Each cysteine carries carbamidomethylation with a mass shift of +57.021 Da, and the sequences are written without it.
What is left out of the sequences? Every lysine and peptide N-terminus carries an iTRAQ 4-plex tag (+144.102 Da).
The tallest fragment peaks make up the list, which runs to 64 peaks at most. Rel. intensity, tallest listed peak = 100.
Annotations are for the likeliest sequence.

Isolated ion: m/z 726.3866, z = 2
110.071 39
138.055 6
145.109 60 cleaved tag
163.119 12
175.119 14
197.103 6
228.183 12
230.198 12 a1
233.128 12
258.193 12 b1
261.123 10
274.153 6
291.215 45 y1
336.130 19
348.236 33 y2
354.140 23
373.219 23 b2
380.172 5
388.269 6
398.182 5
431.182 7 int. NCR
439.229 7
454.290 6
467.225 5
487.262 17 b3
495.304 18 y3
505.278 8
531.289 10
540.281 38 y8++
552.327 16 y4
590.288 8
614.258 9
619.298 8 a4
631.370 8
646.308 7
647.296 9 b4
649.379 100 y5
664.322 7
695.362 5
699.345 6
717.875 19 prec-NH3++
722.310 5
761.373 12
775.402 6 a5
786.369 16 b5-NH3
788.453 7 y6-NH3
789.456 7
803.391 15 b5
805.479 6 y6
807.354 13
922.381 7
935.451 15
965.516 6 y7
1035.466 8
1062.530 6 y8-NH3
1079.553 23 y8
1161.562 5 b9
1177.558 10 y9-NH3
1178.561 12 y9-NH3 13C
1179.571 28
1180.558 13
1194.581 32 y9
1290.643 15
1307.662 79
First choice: IDNCRPGFGK
Est. probability: 99%
Formula: C57[13C]6H102N18[15N]2O17S | Monoisotopic mass: 1450.7595 Da | Cleavages seen: 9 of 9 | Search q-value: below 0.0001 | Protein match: Zona pellucida-binding protein 2 (Zpbp2, Q6X786) | Measured neutral mass: 1450.759 Da | Order not shown by the fragments: none

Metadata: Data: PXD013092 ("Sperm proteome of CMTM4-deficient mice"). The sample derives from Mus musculus. Conditions of this sample: material: sperm; itraq mix: Cmtm4 knockout and wild type. The digestion used trypsin. MS/MS acquired on Q Exactive.